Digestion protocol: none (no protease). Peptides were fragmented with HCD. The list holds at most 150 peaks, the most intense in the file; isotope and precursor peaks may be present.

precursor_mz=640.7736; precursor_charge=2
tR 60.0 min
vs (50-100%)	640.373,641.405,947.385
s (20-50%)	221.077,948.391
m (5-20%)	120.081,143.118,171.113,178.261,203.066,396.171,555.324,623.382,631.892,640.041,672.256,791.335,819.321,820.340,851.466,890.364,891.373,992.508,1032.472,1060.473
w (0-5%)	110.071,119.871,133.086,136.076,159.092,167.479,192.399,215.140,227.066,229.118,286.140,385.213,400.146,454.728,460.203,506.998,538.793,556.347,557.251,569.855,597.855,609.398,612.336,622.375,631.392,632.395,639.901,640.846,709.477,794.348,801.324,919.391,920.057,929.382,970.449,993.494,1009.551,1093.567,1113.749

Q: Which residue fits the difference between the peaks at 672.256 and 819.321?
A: The match is phenylalanine (F): gap 147.065, residue mass 147.068.

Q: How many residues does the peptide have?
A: The peptide is 13 residues long.

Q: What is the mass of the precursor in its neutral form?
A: It is 1279.533 Da, since (m/z − 1.00728) × 2 gives that value.

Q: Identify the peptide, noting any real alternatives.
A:
- MMHGGTGFAGIDS [confident]

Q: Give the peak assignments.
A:
* 221.077 = y2
* 400.146 = b3
* 672.256 = b7
* 819.321 = b8
* 890.364 = b9
* 947.385 = b10
* 1060.473 = b11
* 203.066 = y2-H2O
* 801.324 = b8-H2O
* 929.382 = b10-H2O
* 791.335 = a8
* 919.391 = a10
* 1032.472 = a11
* 143.118 = int. GI-CO
* 171.113 = int. GI
* 229.118 = int. ID
* 286.140 = int. GID
* 110.071 = imm H
* 120.081 = imm F
* 891.373 = b9 13C
* 948.391 = b10 13C